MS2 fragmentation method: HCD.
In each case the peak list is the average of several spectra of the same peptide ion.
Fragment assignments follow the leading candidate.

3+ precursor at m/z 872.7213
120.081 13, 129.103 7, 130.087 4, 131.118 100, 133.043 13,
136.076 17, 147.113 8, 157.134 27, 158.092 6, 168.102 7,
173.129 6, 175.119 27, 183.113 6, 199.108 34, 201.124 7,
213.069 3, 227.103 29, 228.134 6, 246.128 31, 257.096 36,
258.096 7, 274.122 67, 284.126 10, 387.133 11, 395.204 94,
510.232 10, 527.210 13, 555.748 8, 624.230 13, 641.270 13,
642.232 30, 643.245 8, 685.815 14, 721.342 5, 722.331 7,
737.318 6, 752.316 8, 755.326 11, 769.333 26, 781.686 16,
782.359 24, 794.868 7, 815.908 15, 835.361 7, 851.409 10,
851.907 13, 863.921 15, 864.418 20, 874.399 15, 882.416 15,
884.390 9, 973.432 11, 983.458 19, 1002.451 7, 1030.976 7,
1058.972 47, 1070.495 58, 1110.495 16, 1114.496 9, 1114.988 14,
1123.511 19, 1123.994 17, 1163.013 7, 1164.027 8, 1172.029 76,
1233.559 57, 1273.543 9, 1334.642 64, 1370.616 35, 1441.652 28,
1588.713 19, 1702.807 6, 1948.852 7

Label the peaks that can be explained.
120.081 F immonium, 133.043 C(cam) immonium, 136.076 Y immonium, 158.092 y1-17, 175.119 y1, 199.108 int PE-28, 227.103 int PE, 246.128 a2, 258.096 int C(cam)P, 274.122 b2, 284.126 int PEG, 387.133 int C(cam)PE, 395.204 y3, 510.232 y4, 527.210 int PEGGGE, 641.270 y5, 685.815 y11^2+, 721.342 y12^2+, 752.316 y6-17, 769.333 y6, 781.686 y21^3+, 794.868 y13^2+, 851.409 y14^2+, 851.907 y14^2+ isotope, 864.418 y7-18, 882.416 y7, 973.432 y16^2+, 983.458 y8, 1058.972 y19^2+, 1070.495 y9, 1114.496 y20-18^2+, 1114.988 y20-17^2+, 1123.511 y20^2+, 1123.994 y20^2+ isotope, 1163.013 y21-18^2+, 1172.029 y21^2+, 1233.559 y10, 1370.616 y11, 1441.652 y12, 1588.713 y13

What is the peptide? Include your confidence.
IC(cam)PEGGGEDIFAHYSTIQMDGYR 0.99